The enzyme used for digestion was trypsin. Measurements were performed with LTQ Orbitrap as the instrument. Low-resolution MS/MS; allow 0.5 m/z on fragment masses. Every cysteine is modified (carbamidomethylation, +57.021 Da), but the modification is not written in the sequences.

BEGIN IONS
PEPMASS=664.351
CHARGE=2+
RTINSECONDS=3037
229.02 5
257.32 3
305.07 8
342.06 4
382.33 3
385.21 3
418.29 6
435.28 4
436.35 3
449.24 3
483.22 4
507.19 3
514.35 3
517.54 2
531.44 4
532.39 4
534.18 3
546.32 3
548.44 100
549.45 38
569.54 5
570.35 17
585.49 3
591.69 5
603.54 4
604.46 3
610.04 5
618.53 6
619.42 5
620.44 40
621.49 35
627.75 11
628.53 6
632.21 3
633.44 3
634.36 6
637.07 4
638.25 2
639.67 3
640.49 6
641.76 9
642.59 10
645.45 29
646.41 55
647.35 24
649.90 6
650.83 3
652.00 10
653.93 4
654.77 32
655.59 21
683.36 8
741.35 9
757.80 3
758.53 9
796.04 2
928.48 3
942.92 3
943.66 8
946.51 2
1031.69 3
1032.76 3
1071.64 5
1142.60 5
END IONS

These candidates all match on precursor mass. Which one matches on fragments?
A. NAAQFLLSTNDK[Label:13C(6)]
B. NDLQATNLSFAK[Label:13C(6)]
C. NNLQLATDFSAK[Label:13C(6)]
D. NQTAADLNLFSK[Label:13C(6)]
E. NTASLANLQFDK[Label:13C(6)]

Choice A, NAAQFLLSTNDK[Label:13C(6)].

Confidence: 0.99
Assigned peaks: 645.45 (b6), 570.35 (y5), 741.35 (b7-NH3), 758.53 (b7), 683.36 (y6), 943.66 (y8), 1071.64 (y9), 483.22 (y4), 532.39 (b5), 385.21 (b4), 382.33 (y3), 257.32 (b3), 514.35 (b5-H2O), 928.48 (b9-H2O), 946.51 (b9)